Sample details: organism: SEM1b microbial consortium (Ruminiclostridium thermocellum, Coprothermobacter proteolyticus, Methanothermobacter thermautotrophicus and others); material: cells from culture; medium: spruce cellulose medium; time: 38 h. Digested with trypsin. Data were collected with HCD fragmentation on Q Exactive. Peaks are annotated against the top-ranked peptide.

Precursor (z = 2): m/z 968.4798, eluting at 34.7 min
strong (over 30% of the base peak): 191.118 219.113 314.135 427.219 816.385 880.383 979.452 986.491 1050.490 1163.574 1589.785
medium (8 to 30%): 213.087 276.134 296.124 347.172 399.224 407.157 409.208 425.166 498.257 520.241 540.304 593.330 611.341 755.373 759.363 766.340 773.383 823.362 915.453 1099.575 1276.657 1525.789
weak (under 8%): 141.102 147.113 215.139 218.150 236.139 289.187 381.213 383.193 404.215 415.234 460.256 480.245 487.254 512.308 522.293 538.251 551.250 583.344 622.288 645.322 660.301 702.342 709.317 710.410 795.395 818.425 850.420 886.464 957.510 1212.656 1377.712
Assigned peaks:
* 147.11 = y1+
* 191.12 = a2+
* 213.09 = PD internal
* 215.14 = TI internal
* 218.15 = y2+
* 219.11 = b2+
* 276.13 = FQ internal
* 289.19 = y3+
* 296.12 = PDT-H2O internal
* 314.14 = PDT internal
* 347.17 = b3+
* 404.22 = y4+
* 427.22 = PDTI internal
* 487.25 = y5-CH4SO+
* 540.30 = PDTII internal
* 551.25 = y5+
* 611.34 = PDTIIA internal
* 622.29 = y6+
* 645.32 = y7-CH4SO+
* 660.30 = b6+
* 702.34 = y8-CH4SO+
* 709.32 = y7+
* 755.37 = b7-H2O+
* 759.36 = y9-CH4SO+
* 766.34 = y8+
* 773.38 = b7+
* 795.40 = y17++
* 816.39 = y10-CH4SO+
* 823.36 = y9+
* 850.42 = y18-H2O++
* 880.38 = y10+
* 886.46 = b8+
* 915.45 = y11-CH4SO+
* 957.51 = b9+
* 979.45 = y11+
* 986.49 = y12-CH4SO+
* 1050.49 = y12+
* 1099.58 = y13-CH4SO+
* 1163.57 = y13+
* 1212.66 = y14-CH4SO+
* 1276.66 = y14+
* 1377.71 = y15+
* 1525.79 = y17-CH4SO+
* 1589.79 = y17+
Peptide matches: {"AFQPDTIIAVGGGSAM(+15.99)DAAK": "99%"}
Mass error: +2.2 ppm
Explained intensity: 85%
From protein: Aldehyde-alcohol dehydrogenase (Cthe_0423, A3DCI2)
Residues: 541-560
Taxon: Acetivibrio thermocellus
Neutral mass: 1934.945 Da
Order taken from the database: A1-F2, P4-D5